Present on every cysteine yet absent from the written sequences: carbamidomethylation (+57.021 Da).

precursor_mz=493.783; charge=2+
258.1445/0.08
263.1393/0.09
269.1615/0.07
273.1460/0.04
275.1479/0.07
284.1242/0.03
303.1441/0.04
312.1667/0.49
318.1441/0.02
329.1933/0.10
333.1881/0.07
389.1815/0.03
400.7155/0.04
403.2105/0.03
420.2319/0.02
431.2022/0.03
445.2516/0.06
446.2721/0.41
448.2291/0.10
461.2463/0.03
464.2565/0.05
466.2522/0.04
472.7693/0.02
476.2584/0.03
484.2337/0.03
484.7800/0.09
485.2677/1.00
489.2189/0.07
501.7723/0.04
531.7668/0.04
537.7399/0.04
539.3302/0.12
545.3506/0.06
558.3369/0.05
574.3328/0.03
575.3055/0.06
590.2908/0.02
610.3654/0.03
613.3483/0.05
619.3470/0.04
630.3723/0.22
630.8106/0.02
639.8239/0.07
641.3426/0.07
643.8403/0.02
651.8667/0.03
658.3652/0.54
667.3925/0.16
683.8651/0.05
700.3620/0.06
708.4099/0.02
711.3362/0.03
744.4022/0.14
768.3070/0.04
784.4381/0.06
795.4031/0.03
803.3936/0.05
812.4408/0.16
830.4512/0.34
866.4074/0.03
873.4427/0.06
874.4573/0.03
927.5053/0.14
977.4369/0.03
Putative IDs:
1. RYGAPLPGR (prob. 90%)
Explained intensity: 58%
Backbone bonds with an ion: 7 of 8
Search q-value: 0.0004
Measured neutral mass: 985.551 Da
Specificity: one end was not made by the enzyme
Residues the ladder does not order: P7-G8
Ion assignments: b_5++ (273.1460), b_2-NH3 (303.1441), y_3-NH3 (312.1667), y_3 (329.1933), internal YGAP (389.1815), a_4 (420.2319), b_4-NH3 (431.2022), b_4 (448.2291), precursor-H2O++ (484.7800), precursor-NH3++ (485.2677), y_5 (539.3302), y_6 (610.3654), a_6 (630.3723), b_6-NH3 (641.3426), b_6 (658.3652), y_7 (667.3925), b_8 (812.4408), y_8 (830.4512)

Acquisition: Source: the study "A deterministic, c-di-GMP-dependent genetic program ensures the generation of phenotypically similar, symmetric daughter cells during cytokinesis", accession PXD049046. The sample analysed here came from Myxococcus xanthus. The sample: material: cells; treatment: biotin 100 µM and cephalexin 35 µg/ml; time: 4 h; medium: 1% CTT liquid medium; extract: streptavidin enrichment of biotinylated proteins, on-bead tryptic digest. Digest: trypsin. Recorded with HCD fragmentation (instrument: Orbitrap Exploris 480).